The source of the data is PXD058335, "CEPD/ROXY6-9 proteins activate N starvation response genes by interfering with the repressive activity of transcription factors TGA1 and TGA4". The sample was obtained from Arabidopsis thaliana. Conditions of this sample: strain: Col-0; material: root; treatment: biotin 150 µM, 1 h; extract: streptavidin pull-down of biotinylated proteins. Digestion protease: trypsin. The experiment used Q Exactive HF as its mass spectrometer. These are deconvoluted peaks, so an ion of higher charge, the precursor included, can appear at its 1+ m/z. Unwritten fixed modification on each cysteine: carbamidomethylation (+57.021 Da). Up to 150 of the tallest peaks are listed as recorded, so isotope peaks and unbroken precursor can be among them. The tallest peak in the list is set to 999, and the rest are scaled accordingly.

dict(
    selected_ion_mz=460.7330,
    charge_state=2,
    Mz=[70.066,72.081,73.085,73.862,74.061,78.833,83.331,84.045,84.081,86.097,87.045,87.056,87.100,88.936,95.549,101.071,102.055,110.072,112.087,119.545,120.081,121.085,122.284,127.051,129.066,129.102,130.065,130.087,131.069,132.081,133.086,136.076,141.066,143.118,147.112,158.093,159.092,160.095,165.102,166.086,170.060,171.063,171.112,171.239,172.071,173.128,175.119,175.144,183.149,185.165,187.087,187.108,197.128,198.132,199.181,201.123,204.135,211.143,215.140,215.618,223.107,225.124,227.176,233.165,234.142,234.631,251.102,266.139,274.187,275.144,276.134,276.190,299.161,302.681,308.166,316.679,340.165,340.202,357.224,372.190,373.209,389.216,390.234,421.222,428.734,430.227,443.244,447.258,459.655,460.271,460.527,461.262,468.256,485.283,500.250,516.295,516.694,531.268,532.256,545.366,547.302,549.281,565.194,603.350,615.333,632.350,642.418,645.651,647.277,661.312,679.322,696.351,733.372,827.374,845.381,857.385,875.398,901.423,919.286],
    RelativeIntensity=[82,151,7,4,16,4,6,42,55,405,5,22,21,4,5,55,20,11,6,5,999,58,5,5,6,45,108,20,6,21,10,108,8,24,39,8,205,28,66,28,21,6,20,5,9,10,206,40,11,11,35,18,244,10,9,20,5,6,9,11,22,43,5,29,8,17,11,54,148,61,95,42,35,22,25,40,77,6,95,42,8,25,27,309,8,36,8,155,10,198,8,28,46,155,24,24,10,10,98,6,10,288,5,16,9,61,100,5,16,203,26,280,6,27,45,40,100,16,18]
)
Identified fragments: {"175.119": "y1", "274.187": "y2", "421.222": "y3", "549.281": "y4", "275.144": "y4++", "696.351": "y5", "225.124": "b2", "372.190": "b3", "500.250": "b4", "158.093": "y1-NH3", "357.224": "y3-CH4SO", "485.283": "y4-CH4SO", "531.268": "y4-H2O", "532.256": "y4-NH3", "632.350": "y5-CH4SO", "679.322": "y5-NH3", "340.165": "y5-NH3++", "84.045": "a1", "197.128": "a2", "428.734": "p-CH4SO++", "276.134": "int. FQ", "389.216": "int. LFQ", "72.081": "imm V", "86.097": "imm L/I", "101.071": "imm Q", "112.087": "imm R-NH3", "120.081": "imm F", "73.085": "imm V isotope", "87.100": "imm L/I isotope", "121.085": "imm F isotope", "198.132": "a2 isotope"}
ID: [Gln->pyro-Glu]-QLFQM[Oxidation]VR, 95%
Mods: cyclisation to pyroglutamate on the N-terminus and oxidation on M5; Calculated mass: 919.4586 Da; Error: -7.7 ppm; Explained intensity: 60%; Bond coverage: 5 of 6; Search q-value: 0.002; Measured neutral mass: 919.451 Da; Residues the ladder does not order: Q1-L2